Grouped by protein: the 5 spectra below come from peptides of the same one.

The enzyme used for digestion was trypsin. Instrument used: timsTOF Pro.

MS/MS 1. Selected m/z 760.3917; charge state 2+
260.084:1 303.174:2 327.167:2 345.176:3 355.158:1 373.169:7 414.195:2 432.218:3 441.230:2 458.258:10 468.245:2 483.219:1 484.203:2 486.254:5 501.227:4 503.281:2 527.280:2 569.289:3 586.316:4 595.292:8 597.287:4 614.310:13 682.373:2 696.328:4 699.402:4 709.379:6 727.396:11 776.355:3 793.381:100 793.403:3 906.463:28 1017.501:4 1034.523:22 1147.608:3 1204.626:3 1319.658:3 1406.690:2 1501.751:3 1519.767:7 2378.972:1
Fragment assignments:
y2: 303.174
y3: 432.218
y5: 696.328
y6: 793.381
y7: 906.463
y8: 1034.523
y9: 1147.608
y10: 1204.626
y11: 1319.658
y12: 1406.690
b4: 373.169
b5: 486.254
b6: 614.310
b7: 727.396
y6-NH3: 776.355
y8-NH3: 1017.501
b4-H2O: 355.158
b5-H2O: 468.245
b6-NH3: 597.287
b7-H2O: 709.379
a4: 345.176
a5: 458.258
a6: 586.316
a7: 699.402
prec: 1519.767
int(SDG): 260.084
int(DGLQ): 414.195
Likeliest peptide: LSDGLQLPTYEQR (prob. 99%)

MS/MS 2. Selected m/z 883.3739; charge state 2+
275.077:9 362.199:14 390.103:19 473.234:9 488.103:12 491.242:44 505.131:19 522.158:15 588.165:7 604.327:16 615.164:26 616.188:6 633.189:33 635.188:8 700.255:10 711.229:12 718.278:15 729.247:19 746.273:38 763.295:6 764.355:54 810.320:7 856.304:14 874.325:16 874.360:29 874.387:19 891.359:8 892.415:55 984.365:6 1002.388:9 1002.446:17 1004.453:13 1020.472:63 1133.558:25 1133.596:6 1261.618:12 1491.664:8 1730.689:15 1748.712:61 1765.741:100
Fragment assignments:
y3: 362.199
y4: 491.242
y5: 604.327
y6: 764.355
y7: 892.415
y8: 1020.472
y9: 1133.558
y10: 1261.618
y12: 1491.664
b2: 275.077
b3: 390.103
b4: 505.131
b5: 633.189
b6: 746.273
b7: 874.325
b8: 1002.388
y4-H2O: 473.234
b4-NH3: 488.103
b6-NH3: 729.247
a6: 718.278
prec-H2O++: 874.360
prec: 1765.741
Likeliest peptide: C(+57.02)NDDQLQQC(+57.02)IENTK (prob. 99%)

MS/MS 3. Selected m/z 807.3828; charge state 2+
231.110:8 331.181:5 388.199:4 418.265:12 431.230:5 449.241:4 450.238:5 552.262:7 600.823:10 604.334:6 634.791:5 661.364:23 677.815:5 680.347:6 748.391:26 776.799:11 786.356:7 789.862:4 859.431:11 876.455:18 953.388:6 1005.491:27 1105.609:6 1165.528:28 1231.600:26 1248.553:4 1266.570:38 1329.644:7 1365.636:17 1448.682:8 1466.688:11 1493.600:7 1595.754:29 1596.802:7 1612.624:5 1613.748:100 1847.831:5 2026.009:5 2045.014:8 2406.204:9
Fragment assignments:
y4: 418.265
y5: 604.334
y6: 661.364
y7: 748.391
y8: 876.455
y9: 1005.491
y10: 1165.528
y11: 1266.570
y12: 1365.636
y13: 1466.688
b4: 449.241
b8: 953.388
y8-NH3: 859.431
y11-H2O: 1248.553
y13-H2O: 1448.682
b2-H2O: 231.110
b4-H2O: 431.230
prec: 1613.748
Likeliest peptide: FTVTC(+57.02)EQSGWTGIK (prob. 99%)

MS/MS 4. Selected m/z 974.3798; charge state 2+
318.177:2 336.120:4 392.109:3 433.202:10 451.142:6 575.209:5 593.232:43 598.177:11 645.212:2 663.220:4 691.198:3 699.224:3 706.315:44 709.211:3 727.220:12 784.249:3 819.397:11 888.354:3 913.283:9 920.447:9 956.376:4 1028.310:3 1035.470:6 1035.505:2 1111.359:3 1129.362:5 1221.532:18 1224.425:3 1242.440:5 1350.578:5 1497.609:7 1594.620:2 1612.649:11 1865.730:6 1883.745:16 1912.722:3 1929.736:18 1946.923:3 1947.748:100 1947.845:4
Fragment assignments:
y3: 318.177
y4: 433.202
y5: 593.232
y6: 706.315
y7: 819.397
y8: 920.447
y9: 1035.470
y11: 1221.532
y12: 1350.578
y13: 1497.609
y14: 1612.649
y15++: 888.354
b3: 336.120
b4: 451.142
b5: 598.177
b6: 727.220
b7: 784.249
b8: 913.283
b9: 1028.310
b10: 1129.362
b11: 1242.440
y14-H2O: 1594.620
b6-CH4SO: 663.220
b6-H2O: 709.211
b10-H2O: 1111.359
b11-H2O: 1224.425
a6: 699.224
prec: 1947.748
int(DM(+15.99)E): 392.109
Likeliest peptide: DGYDM(+15.99)EGEDTILC(+57.02)DNGK (prob. 99%)

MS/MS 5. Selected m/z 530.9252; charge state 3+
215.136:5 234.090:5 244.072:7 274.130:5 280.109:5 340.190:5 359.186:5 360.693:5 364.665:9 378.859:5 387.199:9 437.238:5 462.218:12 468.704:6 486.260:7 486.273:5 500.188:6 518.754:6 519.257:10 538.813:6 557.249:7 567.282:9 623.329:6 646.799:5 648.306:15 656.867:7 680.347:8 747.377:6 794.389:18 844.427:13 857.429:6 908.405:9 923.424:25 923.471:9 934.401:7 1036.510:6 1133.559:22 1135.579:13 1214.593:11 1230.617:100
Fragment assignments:
y3: 387.199
y4: 486.273
y5: 623.329
y6: 680.347
y7: 794.389
y8: 923.424
y8++: 462.218
y9: 1036.510
y9++: 518.754
y10: 1133.559
y10++: 567.282
y11: 1230.617
b2-H2O: 244.072
a2: 234.090
int(PPIE): 437.238
int(PIENGH): 648.306
Likeliest peptide: C(+57.02)TVPPIENGHVPDR (prob. 99%)

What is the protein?
Complement factor H (A0A8C9YDB2, Sander lucioperca).

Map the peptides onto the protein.
CTVPPIENGHVPDR (216-229), FTVTCEQSGWTGIK (432-445), CNDDQLQQCIENTK (491-504), DGYDMEGEDTILCDNGK (598-614), LSDGLQLPTYEQR (710-722).

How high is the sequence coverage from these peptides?
In residues: 72 of 887, or 8%.